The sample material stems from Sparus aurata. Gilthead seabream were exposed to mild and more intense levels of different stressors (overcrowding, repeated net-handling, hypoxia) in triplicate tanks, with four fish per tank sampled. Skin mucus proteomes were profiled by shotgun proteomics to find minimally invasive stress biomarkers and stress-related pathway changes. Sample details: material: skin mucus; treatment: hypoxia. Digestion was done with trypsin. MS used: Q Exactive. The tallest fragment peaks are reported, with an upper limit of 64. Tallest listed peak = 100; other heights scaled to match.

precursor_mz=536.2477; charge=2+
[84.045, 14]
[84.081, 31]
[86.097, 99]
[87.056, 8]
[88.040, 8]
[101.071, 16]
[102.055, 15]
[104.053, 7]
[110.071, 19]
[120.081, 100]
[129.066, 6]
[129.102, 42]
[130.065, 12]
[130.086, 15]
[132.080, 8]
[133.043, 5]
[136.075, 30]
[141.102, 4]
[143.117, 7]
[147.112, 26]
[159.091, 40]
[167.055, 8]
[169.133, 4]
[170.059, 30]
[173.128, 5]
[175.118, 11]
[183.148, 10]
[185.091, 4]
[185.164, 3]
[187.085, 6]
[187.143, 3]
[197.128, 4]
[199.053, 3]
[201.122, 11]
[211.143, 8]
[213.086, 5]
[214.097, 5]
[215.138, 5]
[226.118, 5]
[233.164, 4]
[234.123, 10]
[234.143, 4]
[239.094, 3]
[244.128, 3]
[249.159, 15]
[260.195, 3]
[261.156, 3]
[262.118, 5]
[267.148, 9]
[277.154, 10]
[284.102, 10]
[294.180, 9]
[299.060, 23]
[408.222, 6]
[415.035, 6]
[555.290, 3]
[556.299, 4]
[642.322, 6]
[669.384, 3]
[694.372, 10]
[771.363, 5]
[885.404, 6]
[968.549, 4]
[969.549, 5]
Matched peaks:
ion	m/z
y_1	147.112
y_2	294.180
y_3	408.222
y_4	555.290
y_5	642.322
y_6	771.363
y_7	885.404
y_1-H2O	129.102
y_1-NH3	130.086
y_2-NH3	277.154
b_2-NH3	284.102
Imm-E-H2O	84.045
Imm-K-NH3	84.081
Imm-N	87.056
Imm-E	102.055
Imm-F	120.081
Imm-W	159.091
Leading candidate: WNESFNFK (prob. 99%)
PTMs: none
Monoisotopic mass: 1070.4821 Da
Precursor mass error: -1.2 ppm
Share of listed intensity explained: 43%
Taxon: Sparus aurata
Residues the ladder does not order: none